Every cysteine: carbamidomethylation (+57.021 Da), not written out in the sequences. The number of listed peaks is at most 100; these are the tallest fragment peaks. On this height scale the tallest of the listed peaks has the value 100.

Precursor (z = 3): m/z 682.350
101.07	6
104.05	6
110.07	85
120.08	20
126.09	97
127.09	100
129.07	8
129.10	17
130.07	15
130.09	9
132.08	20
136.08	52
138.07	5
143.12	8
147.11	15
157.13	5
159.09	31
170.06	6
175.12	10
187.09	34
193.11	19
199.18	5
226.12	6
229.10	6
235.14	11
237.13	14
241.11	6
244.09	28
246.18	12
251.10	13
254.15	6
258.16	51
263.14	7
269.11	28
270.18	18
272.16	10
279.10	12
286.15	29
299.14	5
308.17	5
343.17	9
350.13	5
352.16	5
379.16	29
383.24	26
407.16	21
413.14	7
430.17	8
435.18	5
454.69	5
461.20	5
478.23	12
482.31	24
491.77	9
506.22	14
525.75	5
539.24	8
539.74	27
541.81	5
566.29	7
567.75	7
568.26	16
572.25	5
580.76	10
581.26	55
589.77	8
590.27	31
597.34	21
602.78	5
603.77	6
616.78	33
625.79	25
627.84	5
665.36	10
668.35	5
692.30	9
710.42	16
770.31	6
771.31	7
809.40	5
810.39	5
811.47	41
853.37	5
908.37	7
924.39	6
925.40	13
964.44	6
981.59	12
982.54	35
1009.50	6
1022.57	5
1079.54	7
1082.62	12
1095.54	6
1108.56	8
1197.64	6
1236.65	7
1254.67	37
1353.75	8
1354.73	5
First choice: VWGADYVGDTK[+42.0106]TLDVHVK (very high)
Calculated mass: 2044.0266 Da
Share of listed intensity explained: 44%
Bonds covered: 13 of 17
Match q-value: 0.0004
Protein match: Sensory transduction protein RegX3 (SCO4230, Q9L0R1)
Position in protein: 178-195
Stretches of unproven order: V1-W2, A4-Y6, T10-K11
Fragment ions:
ion	m/z
y1	147.11
y2	246.18
y3	383.24
y4	482.31
y5	597.34
y6	710.42
y7	811.47
y9	1082.62
y9(2+)	541.81
y10	1197.64
y11	1254.67
y11(2+)	627.84
y12	1353.75
b2	286.15
b3	343.17
b6	692.30
y1-18	129.10
y1-17	130.09
y11-18	1236.65
a2	258.16
int. GAD	244.09
int. ADY	350.13
int. DVH	352.16
int. GADY	407.16
int. WGAD	430.17
int. DYVG	435.18
immonium H	110.07
immonium K(ac)-17	126.09
immonium Y	136.08
immonium K(ac)	143.12
immonium W	159.09

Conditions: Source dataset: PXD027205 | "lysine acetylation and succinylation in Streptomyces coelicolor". Organism of origin: Streptomyces coelicolor. Sample details: strain: M145; material: mycelium cells; medium: TSB with 50 mM glucose; time: log phase, 2 days. The peptides come from proteins digested with trypsin. Acquisition: HCD on Q Exactive HF-X.